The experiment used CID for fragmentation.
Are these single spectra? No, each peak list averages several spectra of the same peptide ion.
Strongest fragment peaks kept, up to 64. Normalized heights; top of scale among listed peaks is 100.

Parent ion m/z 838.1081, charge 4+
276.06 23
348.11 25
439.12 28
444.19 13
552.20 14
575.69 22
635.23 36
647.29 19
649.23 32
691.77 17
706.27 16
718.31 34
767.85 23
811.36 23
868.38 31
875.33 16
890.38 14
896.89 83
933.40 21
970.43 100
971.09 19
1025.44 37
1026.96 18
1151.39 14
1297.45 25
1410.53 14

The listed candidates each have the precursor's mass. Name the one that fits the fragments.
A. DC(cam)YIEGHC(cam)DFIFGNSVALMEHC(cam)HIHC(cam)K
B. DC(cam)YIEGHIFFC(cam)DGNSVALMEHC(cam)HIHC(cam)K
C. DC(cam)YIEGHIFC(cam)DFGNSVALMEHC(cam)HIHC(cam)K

A
Match counts for b and y ions: 21 for A, 14 for B and 17 for C.

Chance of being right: 99%
Peaks accounted for:
| m/z | ion |
|---|---|
| 276.06 | b2 |
| 439.12 | b3 |
| 444.19 | y3 |
| 552.20 | b4 |
| 575.69 | b9++ |
| 647.29 | y16+++ |
| 649.23 | b10++ |
| 718.31 | y11++ |
| 767.85 | y12++ |
| 811.36 | y13++ |
| 868.38 | y14++ |
| 875.33 | b7 |
| 890.38 | y22+++ |
| 896.89 | y15++ |
| 933.40 | y23+++ |
| 970.43 | y16++ |
| 971.09 | y24+++ |
| 1025.44 | y25+++ |
| 1026.96 | y17++ |
| 1297.45 | b10 |
| 1410.53 | b11 |